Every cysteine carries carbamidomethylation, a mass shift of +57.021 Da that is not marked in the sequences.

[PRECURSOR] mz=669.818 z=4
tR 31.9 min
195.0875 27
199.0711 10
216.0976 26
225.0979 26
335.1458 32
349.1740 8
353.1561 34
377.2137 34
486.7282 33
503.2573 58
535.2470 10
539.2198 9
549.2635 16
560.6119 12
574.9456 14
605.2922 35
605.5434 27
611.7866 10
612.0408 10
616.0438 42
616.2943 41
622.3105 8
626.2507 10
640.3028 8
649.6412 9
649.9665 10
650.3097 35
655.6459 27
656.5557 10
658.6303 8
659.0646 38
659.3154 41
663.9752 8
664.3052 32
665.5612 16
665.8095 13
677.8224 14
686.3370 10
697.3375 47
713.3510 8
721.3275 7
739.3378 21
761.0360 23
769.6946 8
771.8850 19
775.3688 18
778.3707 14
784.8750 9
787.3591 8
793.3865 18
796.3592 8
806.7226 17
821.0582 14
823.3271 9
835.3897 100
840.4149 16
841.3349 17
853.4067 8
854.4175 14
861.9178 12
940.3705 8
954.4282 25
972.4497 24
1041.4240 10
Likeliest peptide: SQHGESGSAIHGR(+0.98)QGTIHGQTGDTTR (high)
Mods: citrullination on R13
Chemical formula: C106H170N40O42
Bonds covered: 16 of 25
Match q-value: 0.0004
Species: Homo sapiens
Fragment annotation:
377.2137: y3
549.2635: y5
650.3097: y6
778.3707: y7
835.3897: y8
972.4497: y9
486.7282: y9(2+)
622.3105: y12(2+)
686.3370: y13(2+)
793.3865: y15(2+)
861.9178: y16(2+)
574.9456: y16(3+)
713.3510: y21(3+)
775.3688: y23(3+)
821.0582: y24(3+)
616.0438: y24(4+)
216.0976: b2
353.1561: b3
539.2198: b5
626.2507: b6
841.3349: b9
954.4282: b10
796.3592: b16(2+)
677.8224: y13-17(2+)
784.8750: y15-17(2+)
853.4067: y16-17(2+)
199.0711: b2-17
335.1458: b3-18
823.3271: b9-18
787.3591: b16-18(2+)
665.5612: precursor-17(4+)
195.0875: internal HG
616.2943: y24(4+) isotope
665.8095: precursor-17(4+) isotope

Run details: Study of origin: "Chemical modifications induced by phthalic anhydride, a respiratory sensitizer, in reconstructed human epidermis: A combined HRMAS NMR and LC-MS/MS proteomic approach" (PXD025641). Organism(s): Homo sapiens. The peptides come from proteins digested with trypsin. MS/MS acquired on Q Exactive HF.